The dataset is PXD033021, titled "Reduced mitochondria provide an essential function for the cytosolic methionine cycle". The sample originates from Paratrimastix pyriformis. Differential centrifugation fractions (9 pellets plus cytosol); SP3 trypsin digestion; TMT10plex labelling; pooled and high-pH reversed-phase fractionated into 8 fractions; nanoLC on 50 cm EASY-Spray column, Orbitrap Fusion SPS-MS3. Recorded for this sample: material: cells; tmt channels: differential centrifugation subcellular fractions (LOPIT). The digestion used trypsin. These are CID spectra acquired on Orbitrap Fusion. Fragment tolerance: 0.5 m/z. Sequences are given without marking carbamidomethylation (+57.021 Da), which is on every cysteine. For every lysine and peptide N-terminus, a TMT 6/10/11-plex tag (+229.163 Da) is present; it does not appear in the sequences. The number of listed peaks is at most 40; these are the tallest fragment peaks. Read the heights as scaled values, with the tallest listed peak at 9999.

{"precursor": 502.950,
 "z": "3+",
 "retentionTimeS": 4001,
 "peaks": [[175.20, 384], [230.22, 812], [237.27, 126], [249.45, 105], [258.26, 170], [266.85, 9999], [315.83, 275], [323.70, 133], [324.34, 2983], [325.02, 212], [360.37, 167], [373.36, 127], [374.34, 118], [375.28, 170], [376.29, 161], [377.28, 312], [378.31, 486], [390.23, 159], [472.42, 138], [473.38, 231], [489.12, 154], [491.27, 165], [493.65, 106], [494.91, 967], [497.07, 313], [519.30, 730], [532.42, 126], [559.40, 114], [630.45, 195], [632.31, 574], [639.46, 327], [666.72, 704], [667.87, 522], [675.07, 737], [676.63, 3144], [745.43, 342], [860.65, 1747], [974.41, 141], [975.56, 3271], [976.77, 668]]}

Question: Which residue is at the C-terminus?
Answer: Arginine, written R.

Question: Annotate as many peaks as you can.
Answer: y(1) (175.20), y(2)++ (266.85), y(3)++ or y(6)-H2O+++ (324.34), y(6)++ (494.91), parent-H2O+++ (497.07), b(2) (519.30), b(3) (632.31), b(4) (745.43), b(5) (860.65), b(6) (975.56)

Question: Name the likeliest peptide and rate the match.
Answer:
  CELLDDKR | secure, 99%

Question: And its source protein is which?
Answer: 40S ribosomal protein S28 (PAPYR_5970, A0ABQ8UGA9), residues 36 to 43.